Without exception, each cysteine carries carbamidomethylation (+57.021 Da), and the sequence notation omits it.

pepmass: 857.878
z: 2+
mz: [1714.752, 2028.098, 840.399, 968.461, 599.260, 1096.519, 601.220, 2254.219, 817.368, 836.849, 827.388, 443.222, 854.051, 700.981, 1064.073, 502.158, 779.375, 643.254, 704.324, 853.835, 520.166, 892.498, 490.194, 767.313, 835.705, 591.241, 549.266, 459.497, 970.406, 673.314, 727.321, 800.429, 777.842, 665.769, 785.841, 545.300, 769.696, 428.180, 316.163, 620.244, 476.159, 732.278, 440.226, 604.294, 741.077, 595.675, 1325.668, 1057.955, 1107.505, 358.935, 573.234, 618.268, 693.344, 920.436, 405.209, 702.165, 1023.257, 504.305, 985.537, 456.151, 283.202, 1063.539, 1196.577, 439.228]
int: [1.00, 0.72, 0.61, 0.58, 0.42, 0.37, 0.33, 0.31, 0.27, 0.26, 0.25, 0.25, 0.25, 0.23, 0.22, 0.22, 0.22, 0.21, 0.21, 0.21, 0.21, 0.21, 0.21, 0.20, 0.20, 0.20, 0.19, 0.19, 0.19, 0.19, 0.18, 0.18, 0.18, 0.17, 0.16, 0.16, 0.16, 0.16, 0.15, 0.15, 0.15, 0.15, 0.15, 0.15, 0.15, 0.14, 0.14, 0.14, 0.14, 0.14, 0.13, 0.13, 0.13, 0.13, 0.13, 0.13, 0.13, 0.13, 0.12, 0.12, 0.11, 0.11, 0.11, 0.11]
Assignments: 439.228 = y3, 490.194 = internal M[Oxidation]QDV, 502.158 = b4-H2O, 520.166 = b4, 599.260 = y4, 601.220 = b5-H2O, 727.321 = y5, 840.399 = y6, 968.461 = y8, 1096.519 = y9, 1714.752 = parent
Proposed sequence: EM[Oxidation]QDVQGALQCYTR
Certainty: very high
Elemental formula: C69H111N21O26S2 | Bonds covered: 7 of 13 | Protein match: UDP-N-acetylglucosamine--peptide N-acetylglucosaminyltransferase 110 kDa subunit (Ogt, Q8CGY8) | Protein's organism: Mus musculus | Neutral mass: 1713.741 Da

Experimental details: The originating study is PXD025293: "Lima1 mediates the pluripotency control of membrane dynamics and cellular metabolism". The sample was sourced from Mus musculus. Conditions of this sample: treatment: proximity-dependent biotinylation of Lima1 interactors; extract: anti-biotin antibody enrichment of biotinylated peptides. enzyme=trypsin. Measurements were performed with timsTOF Pro as the instrument. Fragments with a clear isotope pattern were recalculated as singly charged ions.